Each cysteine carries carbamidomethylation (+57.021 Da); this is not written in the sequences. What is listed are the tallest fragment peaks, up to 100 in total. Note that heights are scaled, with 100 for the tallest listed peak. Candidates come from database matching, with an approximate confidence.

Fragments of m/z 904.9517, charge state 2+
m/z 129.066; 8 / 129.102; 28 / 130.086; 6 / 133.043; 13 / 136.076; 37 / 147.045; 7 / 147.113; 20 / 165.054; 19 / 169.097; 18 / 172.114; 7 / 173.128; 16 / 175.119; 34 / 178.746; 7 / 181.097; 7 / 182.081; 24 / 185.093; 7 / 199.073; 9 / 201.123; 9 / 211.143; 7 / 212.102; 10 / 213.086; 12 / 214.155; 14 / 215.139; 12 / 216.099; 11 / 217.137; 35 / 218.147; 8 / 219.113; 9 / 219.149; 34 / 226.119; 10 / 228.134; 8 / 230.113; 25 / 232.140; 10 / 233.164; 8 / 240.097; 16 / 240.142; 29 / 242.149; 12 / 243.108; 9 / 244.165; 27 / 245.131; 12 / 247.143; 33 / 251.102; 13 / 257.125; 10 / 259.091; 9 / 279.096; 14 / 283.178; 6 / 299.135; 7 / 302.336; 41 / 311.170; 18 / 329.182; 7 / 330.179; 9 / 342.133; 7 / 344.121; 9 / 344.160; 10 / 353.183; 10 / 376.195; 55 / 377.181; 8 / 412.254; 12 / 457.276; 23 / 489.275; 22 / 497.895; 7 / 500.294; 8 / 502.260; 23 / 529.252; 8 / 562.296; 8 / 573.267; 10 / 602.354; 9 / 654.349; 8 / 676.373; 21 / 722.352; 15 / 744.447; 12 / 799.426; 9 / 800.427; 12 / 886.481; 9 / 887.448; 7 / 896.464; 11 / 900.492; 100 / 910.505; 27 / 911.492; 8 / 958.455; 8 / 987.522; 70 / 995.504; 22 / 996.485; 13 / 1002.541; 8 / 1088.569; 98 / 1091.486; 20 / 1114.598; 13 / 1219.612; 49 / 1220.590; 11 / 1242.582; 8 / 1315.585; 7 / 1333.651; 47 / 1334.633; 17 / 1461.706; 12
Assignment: VFTQNMTSPSNLIGSGR (prob. 99%)
Modifications: none | Elemental formula: C76H125N23O26S | Theoretical neutral mass: 1807.8887 Da | Precursor mass error: +0.1 ppm | Cleavages seen: 12 of 16 | Neutral mass: 1807.889 Da | Residues whose order the peaks leave open: V1-F2, P9-N11, G14-S15
Fragment assignments:
175.119,y1
219.149,a2
232.140,y2
247.143,b2
299.135,internal PSN
330.179,b3-18
376.195,y4
377.181,internal FTQ
489.275,y5
573.267,b5-17
602.354,y6
722.352,y14-18^2+
900.492,y9
987.522,y10
1088.569,y11
1219.612,y12
1333.651,y13
1461.706,y14

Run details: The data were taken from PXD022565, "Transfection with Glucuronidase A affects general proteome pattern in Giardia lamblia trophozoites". Origin (species): Giardia duodenalis assemblage B. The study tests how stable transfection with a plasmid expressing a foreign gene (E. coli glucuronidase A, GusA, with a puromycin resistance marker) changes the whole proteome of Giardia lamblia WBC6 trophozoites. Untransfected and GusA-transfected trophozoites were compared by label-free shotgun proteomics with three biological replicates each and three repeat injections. Recorded for this sample: strain: WBC6; material: trophozoites; genotype: wild type (untransfected); medium: modified TYI-S-33. enzyme=trypsin. Run on Q Exactive HF, fragmented with HCD.